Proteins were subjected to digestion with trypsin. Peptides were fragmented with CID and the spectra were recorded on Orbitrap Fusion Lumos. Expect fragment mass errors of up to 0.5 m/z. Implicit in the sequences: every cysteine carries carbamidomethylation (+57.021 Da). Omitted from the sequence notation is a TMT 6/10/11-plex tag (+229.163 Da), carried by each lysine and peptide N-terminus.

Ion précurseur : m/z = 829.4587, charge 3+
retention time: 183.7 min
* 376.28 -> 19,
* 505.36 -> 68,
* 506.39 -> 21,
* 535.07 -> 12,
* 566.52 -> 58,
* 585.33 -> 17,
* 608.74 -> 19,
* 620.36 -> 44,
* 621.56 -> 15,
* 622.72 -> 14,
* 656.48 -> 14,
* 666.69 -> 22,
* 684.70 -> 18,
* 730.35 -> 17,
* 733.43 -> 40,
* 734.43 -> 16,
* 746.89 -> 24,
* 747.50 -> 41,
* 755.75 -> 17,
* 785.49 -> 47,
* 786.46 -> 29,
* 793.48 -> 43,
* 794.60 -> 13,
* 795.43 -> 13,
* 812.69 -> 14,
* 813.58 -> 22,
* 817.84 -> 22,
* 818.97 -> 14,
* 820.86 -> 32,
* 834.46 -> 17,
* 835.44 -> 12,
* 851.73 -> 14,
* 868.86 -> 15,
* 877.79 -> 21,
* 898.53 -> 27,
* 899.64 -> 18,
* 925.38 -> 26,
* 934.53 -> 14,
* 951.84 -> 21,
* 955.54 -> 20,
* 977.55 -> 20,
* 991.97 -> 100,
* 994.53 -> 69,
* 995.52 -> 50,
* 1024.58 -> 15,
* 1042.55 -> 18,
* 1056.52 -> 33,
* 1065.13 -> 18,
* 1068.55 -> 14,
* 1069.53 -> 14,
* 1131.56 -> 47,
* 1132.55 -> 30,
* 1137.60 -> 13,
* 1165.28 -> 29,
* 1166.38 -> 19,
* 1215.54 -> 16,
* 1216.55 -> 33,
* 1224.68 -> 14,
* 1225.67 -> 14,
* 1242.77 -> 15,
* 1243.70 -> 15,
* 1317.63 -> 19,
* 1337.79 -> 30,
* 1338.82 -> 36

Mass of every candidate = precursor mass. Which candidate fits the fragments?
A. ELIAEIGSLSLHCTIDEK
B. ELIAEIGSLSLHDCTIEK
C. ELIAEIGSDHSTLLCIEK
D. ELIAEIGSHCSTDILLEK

A
b and y ions with a match: 24 for A, 21 for B, 14 for C and 14 for D.

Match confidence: secure
Peak annotations: y1+ 376.28; y2+ 505.36; y2+ 13C 506.39; y7++ 566.52; b3+ 585.33; y3+ 620.36; y3+ 13C 621.56; b4+ 656.48; y4+ 733.43; y4+ 13C 734.43; b12++ 746.89; b5+ 785.49; b5+ 13C 786.46; y5+ 834.46; y13++ 851.73; b14++ 877.79; b6+ 898.53; b6+ 13C 899.64; y15++ 951.84; b7+ 955.54; b16++ 991.97; y6+ 994.53; y6+ 13C 995.52; b8-H2O+ 1024.58; b8+ 1042.55; b17++ 1056.52; y7+ 1131.56; y7+ 13C 1132.55; b10-H2O+ 1224.68; b10-H2O+ 13C 1225.67; b10+ 1242.77; b11-H2O+ 1337.79